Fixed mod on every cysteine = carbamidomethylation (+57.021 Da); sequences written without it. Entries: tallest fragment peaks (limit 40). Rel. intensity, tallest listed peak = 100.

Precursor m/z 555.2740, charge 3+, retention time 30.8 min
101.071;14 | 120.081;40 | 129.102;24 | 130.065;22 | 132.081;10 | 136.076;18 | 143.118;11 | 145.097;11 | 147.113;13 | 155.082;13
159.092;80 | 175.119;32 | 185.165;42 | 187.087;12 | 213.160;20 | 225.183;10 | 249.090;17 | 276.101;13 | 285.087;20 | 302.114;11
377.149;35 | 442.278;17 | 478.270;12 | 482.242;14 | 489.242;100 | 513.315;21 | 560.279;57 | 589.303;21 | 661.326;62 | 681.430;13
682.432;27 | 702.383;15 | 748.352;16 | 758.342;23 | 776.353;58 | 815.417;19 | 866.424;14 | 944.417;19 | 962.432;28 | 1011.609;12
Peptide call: LVTM[+15.9949]QIWDTAGQER
Confidence: 0.99
Molecular formula: C71H114N20O24S; Theoretical neutral mass: 1662.8036 Da; Precursor error: -2.0 ppm; Explained intensity: 64%; Backbone bonds with an ion: 8 of 13; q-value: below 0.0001; Residues the ladder does not order: L1-V2, T3-Q5, G11-E13
Peak annotations:
101.071;14 "imm(Q)" | 120.081;40 "?" | 129.102;24 "?" | 130.065;22 "?" | 132.081;10 "?" | 136.076;18 "?" | 143.118;11 "?" | 145.097;11 "?" | 147.113;13 "?" | 155.082;13 "?"
159.092;80 "imm(W)" | 175.119;32 "y1" | 185.165;42 "a2" | 187.087;12 "?" | 213.160;20 "b2" | 225.183;10 "?" | 249.090;17 "int. TM[+15.9949]" | 276.101;13 "int. M[+15.9949]Q" | 285.087;20 "?" | 302.114;11 "int. WD"
377.149;35 "int. TM[+15.9949]Q" | 442.278;17 "?" | 478.270;12 "?" | 482.242;14 "?" | 489.242;100 "y4" | 513.315;21 "?" | 560.279;57 "y5" | 589.303;21 "b5" | 661.326;62 "y6" | 681.430;13 "?"
682.432;27 "?" | 702.383;15 "b6" | 748.352;16 "?" | 758.342;23 "y7-H2O" | 776.353;58 "y7" | 815.417;19 "?" | 866.424;14 "?" | 944.417;19 "y8-H2O" | 962.432;28 "y8" | 1011.609;12 "?"

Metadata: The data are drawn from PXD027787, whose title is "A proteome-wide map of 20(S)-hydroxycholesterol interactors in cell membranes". The sample was prepared from Mus musculus. Sample details: strain: NIH3T3; material: cell lysate; extract: biotinylated 20(S)-hydroxycholesterol probe pulldown. Proteins were cut into peptides with trypsin. Fragmentation: HCD.